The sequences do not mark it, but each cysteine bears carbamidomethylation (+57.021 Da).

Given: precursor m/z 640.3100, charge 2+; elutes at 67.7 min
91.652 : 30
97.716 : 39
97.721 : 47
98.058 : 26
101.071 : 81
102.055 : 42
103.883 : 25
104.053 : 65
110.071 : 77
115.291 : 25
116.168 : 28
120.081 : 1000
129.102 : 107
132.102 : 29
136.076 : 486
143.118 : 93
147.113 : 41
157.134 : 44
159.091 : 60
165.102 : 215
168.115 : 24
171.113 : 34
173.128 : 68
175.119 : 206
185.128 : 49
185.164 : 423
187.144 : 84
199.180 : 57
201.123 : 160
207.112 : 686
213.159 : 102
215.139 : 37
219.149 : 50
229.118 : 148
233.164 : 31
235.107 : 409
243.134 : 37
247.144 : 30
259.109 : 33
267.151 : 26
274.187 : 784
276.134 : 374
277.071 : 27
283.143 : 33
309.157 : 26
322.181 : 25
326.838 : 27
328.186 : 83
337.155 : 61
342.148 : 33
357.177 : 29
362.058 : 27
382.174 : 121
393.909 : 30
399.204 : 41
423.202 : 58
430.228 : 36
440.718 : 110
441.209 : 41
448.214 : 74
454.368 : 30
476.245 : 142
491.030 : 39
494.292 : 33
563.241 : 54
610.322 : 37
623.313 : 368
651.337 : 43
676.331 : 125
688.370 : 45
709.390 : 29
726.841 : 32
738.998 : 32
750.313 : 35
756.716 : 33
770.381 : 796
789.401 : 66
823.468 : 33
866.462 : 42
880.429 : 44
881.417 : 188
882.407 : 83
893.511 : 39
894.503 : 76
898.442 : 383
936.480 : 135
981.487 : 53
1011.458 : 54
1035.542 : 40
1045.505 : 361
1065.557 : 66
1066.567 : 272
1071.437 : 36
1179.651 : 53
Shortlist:
  AYFQFFSDVR (prob. 0.99)
Monoisotopic mass: 1278.6033 Da
Bond coverage: 7 of 9
Protein match: Plectin (PLEC, Q15149)
Position in protein: 860-869
Organism: Homo sapiens
Peptide ends: one end was not made by the enzyme
Assigned peaks: 175.119 = y1, 274.187 = y2, 476.245 = y4, 623.313 = y5, 770.381 = y6, 898.442 = y7, 1045.505 = y8, 235.107 = b2, 382.174 = b3, 880.429 = y7-H2O, 881.417 = y7-NH3, 440.718 = y7-H2O^2+, 441.209 = y7-NH3^2+, 207.112 = a2, 276.134 = FQ internal, 423.202 = FQF internal, 101.071 = imm Q, 120.081 = imm F, 136.076 = imm Y

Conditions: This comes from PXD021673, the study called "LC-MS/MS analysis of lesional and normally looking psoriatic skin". The sample was sourced from Homo sapiens. Conditions of this sample: material: healthy skin; clinical group: healthy volunteer. The digestion used trypsin. Tandem mass spectra were obtained on Q Exactive by means of HCD fragmentation.